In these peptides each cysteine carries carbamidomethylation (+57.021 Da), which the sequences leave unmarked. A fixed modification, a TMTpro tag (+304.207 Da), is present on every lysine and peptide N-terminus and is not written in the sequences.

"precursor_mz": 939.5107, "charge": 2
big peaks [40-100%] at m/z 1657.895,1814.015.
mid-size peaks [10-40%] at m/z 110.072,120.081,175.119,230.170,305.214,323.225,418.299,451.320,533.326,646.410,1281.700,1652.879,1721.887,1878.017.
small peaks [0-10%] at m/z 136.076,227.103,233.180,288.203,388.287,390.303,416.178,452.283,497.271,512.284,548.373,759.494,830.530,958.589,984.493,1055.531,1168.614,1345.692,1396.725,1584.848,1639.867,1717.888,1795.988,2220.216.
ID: LDLIAQQM[Oxidation]MPEIR, 0.55 / LDLIAQQMM[Oxidation]PEIR, 0.40
From protein: V-type proton ATPase subunit E 1 (ATP6V1E1, A0A9F2WEU3) | Protein positions: 200-212 | Observed mass: 1877.007 Da
Assigned peaks for the leading candidate: 175.119 = y1 | 288.203 = y2 | 305.214 = intact tag | 390.303 = a1 | 418.299 = b1 | 497.271 = y4-NH3 | 533.326 = b2 | 646.410 = b3 | 759.494 = b4 | 830.530 = b5 | 958.589 = b6 | 984.493 = y8-CH4SO | 1055.531 = y9-CH4SO | 1168.614 = y10-CH4SO | 1281.700 = y11-CH4SO | 1345.692 = y11 | 1396.725 = y12-CH4SO | 1878.017 = prec

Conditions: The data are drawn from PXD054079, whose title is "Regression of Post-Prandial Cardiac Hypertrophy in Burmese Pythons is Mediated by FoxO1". Species of origin: Python bivittatus. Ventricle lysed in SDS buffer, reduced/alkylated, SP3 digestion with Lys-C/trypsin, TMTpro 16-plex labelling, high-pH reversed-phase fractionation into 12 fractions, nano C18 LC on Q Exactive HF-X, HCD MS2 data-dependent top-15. The sample: material: heart ventricle tissue; mixed: pooled feeding timepoints (TMT multiplex). enzyme=trypsin. The mass spectrometer was Q Exactive HF-X. The peak lists were processed by MaxQuant, which moves fragments of known charge to their 1+ m/z.